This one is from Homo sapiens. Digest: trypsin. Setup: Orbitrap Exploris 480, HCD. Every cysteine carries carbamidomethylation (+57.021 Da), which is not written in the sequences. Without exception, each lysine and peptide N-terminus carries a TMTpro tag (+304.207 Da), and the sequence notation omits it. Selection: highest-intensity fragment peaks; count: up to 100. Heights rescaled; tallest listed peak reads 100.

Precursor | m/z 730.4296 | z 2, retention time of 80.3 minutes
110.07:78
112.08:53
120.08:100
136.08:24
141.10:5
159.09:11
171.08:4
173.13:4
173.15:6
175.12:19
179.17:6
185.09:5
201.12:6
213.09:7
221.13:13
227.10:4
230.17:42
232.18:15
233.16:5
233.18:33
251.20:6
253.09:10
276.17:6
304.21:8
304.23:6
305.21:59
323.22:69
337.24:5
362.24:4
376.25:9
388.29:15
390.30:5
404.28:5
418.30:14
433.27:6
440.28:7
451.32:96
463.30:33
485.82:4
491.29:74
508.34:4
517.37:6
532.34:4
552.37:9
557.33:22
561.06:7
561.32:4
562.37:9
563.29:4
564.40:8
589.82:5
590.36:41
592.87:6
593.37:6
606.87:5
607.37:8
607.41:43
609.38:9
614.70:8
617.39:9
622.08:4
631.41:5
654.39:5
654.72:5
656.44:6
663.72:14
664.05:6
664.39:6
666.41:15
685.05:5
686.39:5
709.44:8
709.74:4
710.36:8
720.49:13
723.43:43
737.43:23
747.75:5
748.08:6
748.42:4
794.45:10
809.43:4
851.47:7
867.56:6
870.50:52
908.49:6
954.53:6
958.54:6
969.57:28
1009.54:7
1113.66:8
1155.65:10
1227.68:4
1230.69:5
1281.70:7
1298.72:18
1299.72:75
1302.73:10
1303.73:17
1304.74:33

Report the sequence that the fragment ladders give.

The precursor ion at m/z 730.4296 carries charge 2+, so its neutral mass is 1458.845 Da.

y series, C-terminal end first, starting from the mass of water plus a proton (19.018):
y1 451.32: +432.30 = K(+304.21)
y2 552.37: +101.05 = T
y3 609.38: +57.01 = G
y4 666.41: +57.03 = G
y5 723.43: +57.02 = G
y6 870.50: +147.07 = F
y7 969.57: +99.07 = V
From: last y ion; to: whole peptide (MH+); difference: 490.28 = W with the terminal +304.21

Here is the b series, read from the N-terminus and starting from a proton (1.007):
b1 491.29: +490.28 = W with the terminal +304.21
b2 590.36: +99.07 = V
b3 737.43: +147.07 = F
b4 794.45: +57.02 = G
b5 851.47: +57.02 = G
b6 908.49: +57.02 = G
b7 1009.54: +101.05 = T
Last b ion to MH+ minus water: 432.30 = K(+304.21)

We match the spectrum to WVFGGGTK, calculated mass 1458.848 Da.

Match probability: 99%
Ions assigned:
451.32	y1
552.37	y2
609.38	y3
666.41	y4
723.43	y5
870.50	y6
969.57	y7
491.29	b1
590.36	b2
737.43	b3
794.45	b4
851.47	b5
908.49	b6
1009.54	b7
463.30	a1
562.37	a2
709.44	a3
120.08	imm F
159.09	imm W
305.21	tag ion